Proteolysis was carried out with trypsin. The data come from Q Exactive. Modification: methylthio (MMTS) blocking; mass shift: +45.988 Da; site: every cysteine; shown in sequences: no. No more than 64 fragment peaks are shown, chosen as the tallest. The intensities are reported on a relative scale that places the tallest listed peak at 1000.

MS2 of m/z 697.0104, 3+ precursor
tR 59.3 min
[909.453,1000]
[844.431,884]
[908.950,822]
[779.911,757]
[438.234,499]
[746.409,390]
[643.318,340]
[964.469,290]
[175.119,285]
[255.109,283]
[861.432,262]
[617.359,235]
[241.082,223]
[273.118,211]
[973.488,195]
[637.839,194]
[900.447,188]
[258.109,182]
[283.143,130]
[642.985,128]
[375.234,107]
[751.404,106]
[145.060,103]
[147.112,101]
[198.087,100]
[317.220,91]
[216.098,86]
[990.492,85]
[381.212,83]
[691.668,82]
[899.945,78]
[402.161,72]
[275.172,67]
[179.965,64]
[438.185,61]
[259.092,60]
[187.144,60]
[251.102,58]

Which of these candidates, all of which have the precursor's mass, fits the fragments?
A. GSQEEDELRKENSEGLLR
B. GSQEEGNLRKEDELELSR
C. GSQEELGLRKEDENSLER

Selected: B, GSQEEGNLRKEDELELSR. b and y ion matches: 7 for A, 13 for B and 7 for C.

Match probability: 0.99
Explained peaks: 175.119 = y1 +R, 375.234 = y3 +LS, 617.359 = y5 +LE, 746.409 = y6 +E, 861.432 = y7 +D, 637.839 = y10++ +RKE, 751.404 = y12++ +NL, 779.911 = y13++ +G, 844.431 = y14++ +E, 908.950 = y15++ +E, 145.060 = b2 +GS, 273.118 = b3 +Q, 402.161 = b4 +E, 899.945 = y15-H2O++, 900.447 = y15-NH3++, 964.469 = y16-NH3++, 255.109 = b3-H2O, 198.087 = int SQ-H2O, 216.098 = int SQ, 241.082 = int EE-H2O, 258.109 = int QE, 259.092 = int EE, 909.453 = y15++ isotope